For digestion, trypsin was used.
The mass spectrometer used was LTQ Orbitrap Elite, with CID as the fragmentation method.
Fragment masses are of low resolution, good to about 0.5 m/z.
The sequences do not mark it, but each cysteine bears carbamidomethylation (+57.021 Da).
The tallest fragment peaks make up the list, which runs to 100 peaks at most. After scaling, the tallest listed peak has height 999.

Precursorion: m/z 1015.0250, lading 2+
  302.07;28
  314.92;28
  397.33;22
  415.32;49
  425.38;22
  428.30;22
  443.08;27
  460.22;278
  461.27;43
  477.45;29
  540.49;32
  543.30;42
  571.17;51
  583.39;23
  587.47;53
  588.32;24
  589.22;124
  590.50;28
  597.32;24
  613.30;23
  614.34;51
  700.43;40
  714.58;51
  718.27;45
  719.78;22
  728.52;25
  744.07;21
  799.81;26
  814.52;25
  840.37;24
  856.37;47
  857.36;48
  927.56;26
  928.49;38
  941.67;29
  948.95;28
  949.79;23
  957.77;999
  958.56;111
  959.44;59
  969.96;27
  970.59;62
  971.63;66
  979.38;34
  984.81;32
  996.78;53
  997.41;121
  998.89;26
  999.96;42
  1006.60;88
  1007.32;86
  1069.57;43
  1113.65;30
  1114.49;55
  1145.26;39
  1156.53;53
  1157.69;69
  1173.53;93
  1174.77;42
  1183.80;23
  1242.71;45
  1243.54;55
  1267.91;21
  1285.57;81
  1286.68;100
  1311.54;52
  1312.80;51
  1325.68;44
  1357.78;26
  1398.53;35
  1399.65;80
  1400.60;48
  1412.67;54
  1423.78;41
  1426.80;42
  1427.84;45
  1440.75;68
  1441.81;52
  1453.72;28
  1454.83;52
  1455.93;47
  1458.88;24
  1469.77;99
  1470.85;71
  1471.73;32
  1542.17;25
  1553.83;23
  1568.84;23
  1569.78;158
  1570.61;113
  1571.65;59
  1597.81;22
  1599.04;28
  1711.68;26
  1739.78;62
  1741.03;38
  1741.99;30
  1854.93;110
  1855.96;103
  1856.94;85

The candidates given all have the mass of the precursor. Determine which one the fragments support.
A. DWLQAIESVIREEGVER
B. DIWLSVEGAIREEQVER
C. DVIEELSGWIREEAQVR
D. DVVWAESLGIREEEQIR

A, which is DWLQAIESVIREEGVER.

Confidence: 0.99
Fragment assignments:
y4	460.22
y5	589.22
y6	718.27
y10	1173.53
y16²⁺	957.77
b2	302.07
b3	415.32
b4	543.30
b5	614.34
b12	1440.75
b13	1569.78
b16	1854.93
y5-H2O	571.17
y7-NH3	857.36
y9-NH3	1069.57
y11-NH3	1285.57
y13-NH3	1469.77
y14-NH3	1597.81
b5-NH3	597.32
b12-NH3	1423.78
y4+i	461.27
b12+i	1441.81
y13-NH3+i	1470.85
b13+i	1570.61
b16+i	1855.96